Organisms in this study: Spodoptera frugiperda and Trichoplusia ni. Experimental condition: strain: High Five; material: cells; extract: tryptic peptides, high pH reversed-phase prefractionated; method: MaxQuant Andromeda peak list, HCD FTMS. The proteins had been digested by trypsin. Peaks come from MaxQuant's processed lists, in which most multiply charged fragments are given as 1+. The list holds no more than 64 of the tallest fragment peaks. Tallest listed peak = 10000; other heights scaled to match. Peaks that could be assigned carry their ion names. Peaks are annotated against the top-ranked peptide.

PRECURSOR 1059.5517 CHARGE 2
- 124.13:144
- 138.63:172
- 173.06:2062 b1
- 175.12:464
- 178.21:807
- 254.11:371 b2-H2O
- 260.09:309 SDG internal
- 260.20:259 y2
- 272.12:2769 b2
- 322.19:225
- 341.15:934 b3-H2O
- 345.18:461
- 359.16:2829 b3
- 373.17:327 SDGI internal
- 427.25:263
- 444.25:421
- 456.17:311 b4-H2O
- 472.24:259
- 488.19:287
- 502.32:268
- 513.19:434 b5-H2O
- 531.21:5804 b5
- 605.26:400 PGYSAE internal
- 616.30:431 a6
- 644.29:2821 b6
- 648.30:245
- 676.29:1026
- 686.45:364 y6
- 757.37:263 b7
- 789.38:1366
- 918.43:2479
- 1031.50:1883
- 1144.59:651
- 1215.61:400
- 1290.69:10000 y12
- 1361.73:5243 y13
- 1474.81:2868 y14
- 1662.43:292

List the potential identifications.
[Carbamyl]-EVSDGIIAPGYSAEALEILK (good, 90%)

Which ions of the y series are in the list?
y2, y6, y12, y13 and y14.

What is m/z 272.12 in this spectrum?
The peak at m/z 272.12 is the ion b2, which here means the first 2 residues (EV), charge 1+.

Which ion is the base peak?
At m/z 1290.69 the ion is y12, which denotes the last 12 residues (PGYSAEALEILK), charge 1+.

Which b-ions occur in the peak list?
b1, b2, b3, b5, b6 and b7.